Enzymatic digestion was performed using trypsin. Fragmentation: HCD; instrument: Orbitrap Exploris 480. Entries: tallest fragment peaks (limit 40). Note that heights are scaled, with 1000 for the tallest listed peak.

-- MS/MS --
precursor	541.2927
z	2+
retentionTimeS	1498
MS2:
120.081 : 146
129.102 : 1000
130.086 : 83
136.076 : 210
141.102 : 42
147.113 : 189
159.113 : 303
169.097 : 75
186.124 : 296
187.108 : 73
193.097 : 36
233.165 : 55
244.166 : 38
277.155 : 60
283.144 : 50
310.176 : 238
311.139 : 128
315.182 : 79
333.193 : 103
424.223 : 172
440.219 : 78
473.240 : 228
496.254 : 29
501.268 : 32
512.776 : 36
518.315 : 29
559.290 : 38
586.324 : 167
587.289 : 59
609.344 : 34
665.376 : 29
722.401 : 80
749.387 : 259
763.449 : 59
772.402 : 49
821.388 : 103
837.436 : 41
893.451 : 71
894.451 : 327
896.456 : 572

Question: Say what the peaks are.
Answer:
y(1) 147.113
y(2) 310.176
y(3) 473.240
y(4) 586.324
y(5) 749.387
y(6) 896.456
y(7)^2+ 512.776
b(2) 186.124
b(3) 333.193
b(4) 496.254
b(5) 609.344
b(6) 772.402
y(1)-H2O 129.102
y(1)-NH3 130.086
y(6)-NH3^2+ 440.219
b(2)-NH3 169.097
b(3)-H2O 315.182
YL internal 277.155
FY-CO internal 283.144
FY internal 311.139
FYL internal 424.223
FYLY internal 587.289
imm(F) 120.081
imm(Y) 136.076

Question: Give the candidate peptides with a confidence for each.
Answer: GKFYLYYK
Match confidence: 0.99

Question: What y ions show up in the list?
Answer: y1, y2, y3, y4, y5, y6 and y7.

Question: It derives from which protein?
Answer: Glycosyl hydrolase family 32 domain protein (Celly_0406, F0RIB5, Cellulophaga lytica), residues 260 to 267.

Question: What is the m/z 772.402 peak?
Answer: mz=772.402; ion=b(6); description=the first 6 residues (GKFYLY), charge 1+